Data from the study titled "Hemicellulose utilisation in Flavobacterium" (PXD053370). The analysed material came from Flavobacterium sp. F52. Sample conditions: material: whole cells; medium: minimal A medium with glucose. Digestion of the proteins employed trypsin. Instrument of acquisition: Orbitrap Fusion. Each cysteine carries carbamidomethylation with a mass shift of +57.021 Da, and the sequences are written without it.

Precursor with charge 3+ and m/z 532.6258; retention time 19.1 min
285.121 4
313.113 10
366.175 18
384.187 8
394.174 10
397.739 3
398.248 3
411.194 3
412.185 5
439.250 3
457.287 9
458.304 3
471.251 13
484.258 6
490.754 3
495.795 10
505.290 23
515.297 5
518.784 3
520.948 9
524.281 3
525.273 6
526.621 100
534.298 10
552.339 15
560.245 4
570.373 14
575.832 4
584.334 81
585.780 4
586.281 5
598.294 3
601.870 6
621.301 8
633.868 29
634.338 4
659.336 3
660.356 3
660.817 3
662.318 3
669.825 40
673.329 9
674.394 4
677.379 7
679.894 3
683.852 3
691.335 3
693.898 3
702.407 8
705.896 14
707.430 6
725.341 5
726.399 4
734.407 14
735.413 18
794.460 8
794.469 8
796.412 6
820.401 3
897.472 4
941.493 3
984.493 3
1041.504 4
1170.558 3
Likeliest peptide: QGGSVILM(+15.99)SHLGRPK
Confidence: 99%
Intensity explained: 55%; Cleavages seen: 10 of 14; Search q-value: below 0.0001; Measured neutral mass: 1594.856 Da; Order not fixed by the main ion series: G12-K15
Ions assigned: 526.621 is precursor-H2O 3+, 584.334 is y10 2+, 633.868 is y11 2+, 552.339 is y10-CH4SO 2+, 570.373 is y5, 734.407 is y14 2+, 705.896 is y13 2+, 471.251 is y8 2+, 313.113 is b4-NH3, 457.287 is y4, 794.460 is y7, 702.407 is y14-CH4SO 2+, 677.379 is y12 2+, 707.430 is y6, 601.870 is y11-CH4SO 2+, 412.185 is b5-NH3, 518.784 is y9-H2O 2+, 524.281 is b6-H2O, 411.194 is b5-H2O, 941.493 is y8, 397.739 is y7 2+, 439.250 is y8-CH4SO 2+